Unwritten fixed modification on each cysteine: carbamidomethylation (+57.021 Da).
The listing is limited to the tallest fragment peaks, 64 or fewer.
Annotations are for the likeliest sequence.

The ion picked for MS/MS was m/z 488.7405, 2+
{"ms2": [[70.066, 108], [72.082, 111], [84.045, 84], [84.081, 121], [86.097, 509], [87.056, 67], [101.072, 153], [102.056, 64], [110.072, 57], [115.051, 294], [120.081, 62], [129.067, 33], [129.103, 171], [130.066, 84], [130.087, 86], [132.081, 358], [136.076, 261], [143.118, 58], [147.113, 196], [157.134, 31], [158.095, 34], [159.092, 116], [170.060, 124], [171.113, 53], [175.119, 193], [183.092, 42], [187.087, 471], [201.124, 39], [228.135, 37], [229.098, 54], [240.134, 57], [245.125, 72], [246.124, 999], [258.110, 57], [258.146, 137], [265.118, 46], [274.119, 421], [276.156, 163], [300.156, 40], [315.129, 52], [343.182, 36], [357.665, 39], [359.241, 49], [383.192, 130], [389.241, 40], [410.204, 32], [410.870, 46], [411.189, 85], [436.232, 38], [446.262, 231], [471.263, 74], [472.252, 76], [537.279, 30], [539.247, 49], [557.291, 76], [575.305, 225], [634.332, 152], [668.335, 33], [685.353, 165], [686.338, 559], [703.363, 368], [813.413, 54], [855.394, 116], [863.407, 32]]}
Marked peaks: {"y1 +K": 147.113, "y2 +E": 276.156, "y3 +L": 389.241, "y4 +G": 446.262, "y5 +E": 575.305, "y6 +Q": 703.363, "b2 +SW": 274.119, "y1-H2O": 129.103, "y1-NH3": 130.087, "y2-H2O": 258.146, "y5-H2O": 557.291, "y6-H2O": 685.353, "y6-NH3": 686.338, "y6-H2O++": 343.182, "a2": 246.124, "int(GL-CO)": 143.118, "int(GL)": 171.113, "int(QE)": 258.110, "int(EGL)": 300.156, "int(QEG)": 315.129, "Imm-E-H2O": 84.045, "Imm-K-NH3": 84.081, "Imm-L/I": 86.097, "Imm-Q": 101.072, "Imm-E": 102.056, "Imm-W": 159.092}
Candidate sequences: {"SWQEGLEK": 0.99}
Modifications: none
Molecular formula: C43H65N11O15
Monoisotopic mass: 975.4662 Da
Source protein: Biotin carboxylase (SMACR_09567, A0A8S8ZG96)
Species: Sordaria macrospora
Termini: one end was not made by the enzyme
Residues the ladder does not order: S1-W2

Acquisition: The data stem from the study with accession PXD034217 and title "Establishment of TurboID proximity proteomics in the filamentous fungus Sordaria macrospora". Organism: Sordaria macrospora. Conditions of this sample: material: mycelium; medium: Sordaria Westergaard's medium with 50 nM biotin and 40 mg/L arginine; time: 4 days growth; treatment: biotin boost 10 µM, 30 min; extract: biotin affinity purification (Strep-Tactin). Proteolysis: trypsin. Run on Q Exactive HF. Fragments with a clear isotope pattern were recalculated as singly charged ions.